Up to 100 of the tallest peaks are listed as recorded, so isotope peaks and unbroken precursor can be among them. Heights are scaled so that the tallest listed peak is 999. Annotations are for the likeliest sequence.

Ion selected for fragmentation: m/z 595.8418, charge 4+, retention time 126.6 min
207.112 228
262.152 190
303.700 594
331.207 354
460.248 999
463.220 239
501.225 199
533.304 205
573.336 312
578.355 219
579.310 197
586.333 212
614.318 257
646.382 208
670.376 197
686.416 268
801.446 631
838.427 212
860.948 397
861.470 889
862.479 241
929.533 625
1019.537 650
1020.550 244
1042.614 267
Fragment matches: 460.248 y4+; 801.446 y7+; 929.533 y8+; 331.207 y3+; 573.336 y5+; 686.416 y6+; 1042.614 y9+; 578.355 y10++; 838.427 b8-H2O+
Candidate peptides:
#1 ELIKDEAGIQQIIKDLIEVGR [0.90]
Precursor mass error: +0.3 ppm
Share of listed intensity explained: 43%
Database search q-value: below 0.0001
Protein match: DNA polymerase III PolC-type (polC, Q8DWE0)
Order not fixed by the main ion series: E1-Q11, V19-R21

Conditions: Organism(s): Streptococcus mutans serotype C. Enzyme: trypsin. MS instrument: Q Exactive HF.